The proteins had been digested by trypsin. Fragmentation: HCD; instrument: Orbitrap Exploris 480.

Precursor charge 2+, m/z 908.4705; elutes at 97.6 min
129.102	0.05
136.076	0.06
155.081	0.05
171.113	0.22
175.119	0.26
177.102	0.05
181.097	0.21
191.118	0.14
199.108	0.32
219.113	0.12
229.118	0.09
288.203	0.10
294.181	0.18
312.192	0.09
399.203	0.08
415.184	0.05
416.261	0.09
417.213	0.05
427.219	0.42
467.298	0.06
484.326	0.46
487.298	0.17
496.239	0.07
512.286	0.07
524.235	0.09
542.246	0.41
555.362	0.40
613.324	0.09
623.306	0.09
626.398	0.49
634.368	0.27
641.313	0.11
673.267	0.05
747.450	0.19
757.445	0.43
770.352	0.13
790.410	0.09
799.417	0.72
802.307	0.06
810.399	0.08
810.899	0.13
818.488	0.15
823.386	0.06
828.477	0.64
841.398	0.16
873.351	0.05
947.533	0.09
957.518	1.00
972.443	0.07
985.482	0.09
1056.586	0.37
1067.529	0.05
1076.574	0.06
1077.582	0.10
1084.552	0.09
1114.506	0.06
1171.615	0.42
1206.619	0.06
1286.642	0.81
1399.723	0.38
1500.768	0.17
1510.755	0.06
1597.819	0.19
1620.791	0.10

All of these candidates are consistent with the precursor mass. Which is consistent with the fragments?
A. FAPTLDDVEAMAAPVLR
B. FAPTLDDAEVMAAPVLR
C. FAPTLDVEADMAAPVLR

Best fit: A

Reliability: 0.99
Explained peaks:
  171.113 int PT-CO
  175.119 y1
  181.097 int PT-H2O
  191.118 a2
  199.108 int PT
  219.113 b2
  229.118 int LD
  288.203 y2
  294.181 int PTL-H2O
  312.192 int PTL
  399.203 b4-H2O
  415.184 int DVEA
  417.213 b4
  427.219 int PTLD
  467.298 y4-NH3
  484.326 y4
  512.286 b5-H2O
  542.246 int PTLDD
  555.362 y5
  626.398 y6
  641.313 int PTLDDV
  757.445 y7
  790.410 y15-H2O^2
  799.417 y15^2
  828.477 y8
  957.518 y9
  1056.586 y10
  1171.615 y11
  1286.642 y12
  1399.723 y13
  1500.768 y14
  1597.819 y15